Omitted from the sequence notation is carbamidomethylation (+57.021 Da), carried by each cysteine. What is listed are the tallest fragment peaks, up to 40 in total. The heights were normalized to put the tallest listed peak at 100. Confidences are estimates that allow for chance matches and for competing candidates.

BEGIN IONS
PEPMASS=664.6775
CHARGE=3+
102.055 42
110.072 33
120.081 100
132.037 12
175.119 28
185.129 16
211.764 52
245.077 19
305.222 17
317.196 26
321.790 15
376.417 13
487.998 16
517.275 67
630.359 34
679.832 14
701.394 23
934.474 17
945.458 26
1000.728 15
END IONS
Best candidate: LDVHPPGAFLDEAIAEAAR (prob. 0.90)
PTMs: none
Molecular formula: C89H138N24O28
Theoretical neutral mass: 1991.0112 Da
Precursor mass error: -0.3 ppm
Intensity explained: 74%
Cleavages seen: 7 of 18
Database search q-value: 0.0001
Organism: Cupriavidus necator
Precursor neutral mass: 1991.011 Da
Order taken from the database: L1-F9, D11-E12, A15-E16
Fragment assignments:
102.055,imm(E)
110.072,imm(H)
120.081,imm(F)
175.119,y1
185.129,int AI
245.077,int DE
317.196,y3
517.275,y5
630.359,y6
701.394,y7
934.474,b9
945.458,y9

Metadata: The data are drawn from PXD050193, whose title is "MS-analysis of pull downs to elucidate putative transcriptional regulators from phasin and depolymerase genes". Sample: Cupriavidus necator H16. Sample details: strain: Re2058/pCB113 (derived from H16); material: promoter pull-down eluate from crude protein extract; medium: mineral salts medium with canola oil and urea; treatment: promoter DNA pull-down. Digestion enzyme: trypsin. Acquired on Q Exactive HF. The software merged each recognised isotope cluster into one peak at charge 1.